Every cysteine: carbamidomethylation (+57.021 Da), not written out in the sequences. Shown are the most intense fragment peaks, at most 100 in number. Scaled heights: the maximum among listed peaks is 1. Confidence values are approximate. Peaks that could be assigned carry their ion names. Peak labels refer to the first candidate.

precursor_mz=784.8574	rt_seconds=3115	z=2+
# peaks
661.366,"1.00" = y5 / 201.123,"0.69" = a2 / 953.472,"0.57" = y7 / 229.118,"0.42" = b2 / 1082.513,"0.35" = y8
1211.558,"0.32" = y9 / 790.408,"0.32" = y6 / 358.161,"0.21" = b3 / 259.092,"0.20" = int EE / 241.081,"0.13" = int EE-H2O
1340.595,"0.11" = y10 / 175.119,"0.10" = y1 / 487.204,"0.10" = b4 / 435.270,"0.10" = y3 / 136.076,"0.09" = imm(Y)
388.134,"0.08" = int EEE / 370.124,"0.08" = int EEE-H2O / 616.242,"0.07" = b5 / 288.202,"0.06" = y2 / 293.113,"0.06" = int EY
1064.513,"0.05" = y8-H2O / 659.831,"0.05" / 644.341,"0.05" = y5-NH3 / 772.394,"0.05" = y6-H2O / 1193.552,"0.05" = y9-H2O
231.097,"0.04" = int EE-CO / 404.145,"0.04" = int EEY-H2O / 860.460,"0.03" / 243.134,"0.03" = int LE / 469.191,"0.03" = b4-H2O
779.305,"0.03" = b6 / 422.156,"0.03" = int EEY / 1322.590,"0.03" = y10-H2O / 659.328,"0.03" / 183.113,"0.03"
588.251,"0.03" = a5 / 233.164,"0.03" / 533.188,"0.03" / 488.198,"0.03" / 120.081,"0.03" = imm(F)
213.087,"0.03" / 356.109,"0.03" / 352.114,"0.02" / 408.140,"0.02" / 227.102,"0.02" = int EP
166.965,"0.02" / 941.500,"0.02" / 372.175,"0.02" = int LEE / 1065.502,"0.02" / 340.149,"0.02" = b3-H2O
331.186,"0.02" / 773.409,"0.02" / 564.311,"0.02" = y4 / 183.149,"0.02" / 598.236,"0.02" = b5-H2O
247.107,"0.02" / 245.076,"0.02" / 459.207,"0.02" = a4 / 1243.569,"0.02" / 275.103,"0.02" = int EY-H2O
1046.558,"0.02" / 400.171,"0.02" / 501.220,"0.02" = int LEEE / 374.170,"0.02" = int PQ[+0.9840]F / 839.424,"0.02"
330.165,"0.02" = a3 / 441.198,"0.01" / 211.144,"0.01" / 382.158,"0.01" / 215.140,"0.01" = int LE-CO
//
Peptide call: DLEEEYEPQ[+0.9840]FLR
Match probability: 0.99
Elemental formula: C70H101N15O26
Matched intensity: 90%
Bond coverage: 10 of 11
Protein match: Syncoilin (SYNC, Q9H7C4)
Location: 338-349
Measured neutral mass: 1567.700 Da
Residues the ladder does not order: D1-L2

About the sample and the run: The sample material stems from Homo sapiens. Method used for fragmentation: HCD.